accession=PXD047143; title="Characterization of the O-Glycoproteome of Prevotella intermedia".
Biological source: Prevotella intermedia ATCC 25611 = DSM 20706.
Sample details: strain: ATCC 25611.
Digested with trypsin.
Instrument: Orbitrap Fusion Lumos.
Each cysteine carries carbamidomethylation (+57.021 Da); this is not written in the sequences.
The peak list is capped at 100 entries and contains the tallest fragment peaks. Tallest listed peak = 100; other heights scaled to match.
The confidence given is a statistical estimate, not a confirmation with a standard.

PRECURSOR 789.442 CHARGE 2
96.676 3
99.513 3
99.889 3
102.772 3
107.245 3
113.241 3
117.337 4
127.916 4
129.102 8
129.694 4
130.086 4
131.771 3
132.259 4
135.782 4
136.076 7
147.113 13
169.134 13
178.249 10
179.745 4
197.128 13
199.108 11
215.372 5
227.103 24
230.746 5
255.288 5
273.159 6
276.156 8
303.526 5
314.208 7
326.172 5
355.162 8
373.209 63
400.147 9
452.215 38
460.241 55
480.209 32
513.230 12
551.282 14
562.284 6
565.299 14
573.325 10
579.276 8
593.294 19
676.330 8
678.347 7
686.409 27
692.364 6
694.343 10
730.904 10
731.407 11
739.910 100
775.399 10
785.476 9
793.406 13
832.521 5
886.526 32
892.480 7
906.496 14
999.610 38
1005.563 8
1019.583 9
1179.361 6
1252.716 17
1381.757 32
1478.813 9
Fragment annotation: 147.113 y1; 276.156 y2; 373.209 y3; 460.241 y4; 573.325 y5; 686.409 y6; 785.476 y7; 886.526 y8; 999.610 y9; 1252.716 y12; 1381.757 y13; 1478.813 y14; 739.910 y14^2; 197.128 b2; 326.172 b3; 480.209 b5; 579.276 b6; 692.364 b7; 793.406 b8; 892.480 b9; 1005.563 b10; 129.102 y1-H2O; 130.086 y1-NH3; 730.904 y14-H2O^2; 775.399 b8-H2O; 169.134 a2; 452.215 a5; 551.282 a6; 199.108 int PE-CO; 227.103 int PE; 314.208 int VLT; 593.294 int PEN[-17.0265]GVL; 731.407 y14-H2O^2 iso1
Sequence: VPEN[-17.0265]GVLTVLISPEK
ID confidence: 75%